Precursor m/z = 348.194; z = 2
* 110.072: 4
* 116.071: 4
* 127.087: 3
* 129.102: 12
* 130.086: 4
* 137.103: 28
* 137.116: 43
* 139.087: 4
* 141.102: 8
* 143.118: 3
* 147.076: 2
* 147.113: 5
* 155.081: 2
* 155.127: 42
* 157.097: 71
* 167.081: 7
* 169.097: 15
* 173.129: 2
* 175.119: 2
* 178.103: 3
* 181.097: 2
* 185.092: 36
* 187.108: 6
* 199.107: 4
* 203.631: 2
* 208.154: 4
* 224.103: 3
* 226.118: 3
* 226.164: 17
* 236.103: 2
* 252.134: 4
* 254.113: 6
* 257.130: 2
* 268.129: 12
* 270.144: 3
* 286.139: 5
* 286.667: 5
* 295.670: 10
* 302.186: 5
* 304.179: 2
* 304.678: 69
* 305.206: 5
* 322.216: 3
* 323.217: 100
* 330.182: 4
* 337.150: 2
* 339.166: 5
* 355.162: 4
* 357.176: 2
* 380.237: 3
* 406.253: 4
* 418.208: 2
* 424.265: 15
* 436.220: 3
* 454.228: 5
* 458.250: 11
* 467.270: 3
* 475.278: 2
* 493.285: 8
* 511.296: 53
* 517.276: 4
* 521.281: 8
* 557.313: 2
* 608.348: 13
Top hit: SPPAPAR, 75%
Assignments: 157.097 is a2, 167.081 is b2-H2O, 175.119 is y1, 185.092 is b2, 304.678 is y6^2, 511.296 is y5, 608.348 is y6

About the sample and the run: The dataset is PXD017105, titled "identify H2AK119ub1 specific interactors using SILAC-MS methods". Sample: Homo sapiens. Recorded for this sample: strain: HEK293T; material: nuclear extract pull-down; extract: mononucleosome pull-down, in-gel digest; bait: H2AK119ub1 mononucleosome and unmodified H2A mononucleosome mixed. Enzyme: trypsin. MS2 spectra: HCD, acquired on Q Exactive.